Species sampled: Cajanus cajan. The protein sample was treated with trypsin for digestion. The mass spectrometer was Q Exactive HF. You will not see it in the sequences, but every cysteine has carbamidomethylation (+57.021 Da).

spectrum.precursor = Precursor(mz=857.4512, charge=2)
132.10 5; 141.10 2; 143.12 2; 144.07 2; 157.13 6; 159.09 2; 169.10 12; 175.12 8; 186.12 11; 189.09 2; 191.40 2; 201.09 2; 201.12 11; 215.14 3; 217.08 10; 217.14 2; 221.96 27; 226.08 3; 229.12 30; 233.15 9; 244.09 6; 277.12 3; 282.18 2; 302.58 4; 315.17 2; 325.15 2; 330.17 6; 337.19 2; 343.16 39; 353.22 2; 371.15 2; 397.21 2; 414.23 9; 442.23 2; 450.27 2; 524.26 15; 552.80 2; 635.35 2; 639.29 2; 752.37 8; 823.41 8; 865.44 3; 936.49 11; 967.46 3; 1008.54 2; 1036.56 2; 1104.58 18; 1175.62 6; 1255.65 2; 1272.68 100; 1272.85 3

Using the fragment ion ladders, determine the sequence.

The uncharged mass of the precursor at m/z 857.4512 (2+) is 1712.888 Da.

The y ladder begins at 19.018 (water plus a proton) and is read from the C-terminus:
y1 175.12: +156.10 = R
y3 524.26: +349.14 = a gap, perhaps W + Y
y4 639.29: +115.03 = D
y5 752.37: +113.08 = L/I
y6 823.41: +71.04 = A
y7 936.49: +113.08 = L/I
y9 1104.58: +168.09 = a gap, perhaps A + P
y10 1175.62: +71.04 = A
y11 1272.68: +97.06 = P
MH+ minus the last y ion: 441.22 = a stretch of undetermined residues

b-ion ladder, read starting at the N-terminus, from a single proton (1.007):
b2 229.12: +228.11 = a gap, perhaps D + L/I, or E + V, or M + P
b3 343.16: +114.04 = N
b4 442.23: +99.07 = V

The steps fix [228.11]NVPA[168.09]LALD[349.14]R, where a mass stands for residues that they leave open. Any L could be I.

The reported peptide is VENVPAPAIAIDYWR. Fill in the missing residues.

228.11 = VE (calculated 228.111)
168.09 = PA (calculated 168.090)
349.14 = YW (calculated 349.143)
Whole peptide: calculated 1712.889 Da, measured 1712.888.

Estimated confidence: confident, 99%
Ion assignments: 175.12: y1 | 524.26: y3 | 639.29: y4 | 752.37: y5 | 823.41: y6 | 936.49: y7 | 1104.58: y9 | 552.80: y9²⁺ | 1175.62: y10 | 1272.68: y11 | 229.12: b2 | 343.16: b3 | 442.23: b4 | 1255.65: y11-NH3 | 325.15: b3-H2O | 201.12: a2 | 315.17: a3 | 414.23: a4 | 141.10: PA-CO internal | 169.10: PA internal | 226.08: EN-H2O internal | 244.09: EN internal | 282.18: PAI internal | 337.19: PAPA internal | 353.22: APAI internal | 450.27: PAPAI internal | 159.09: immonium W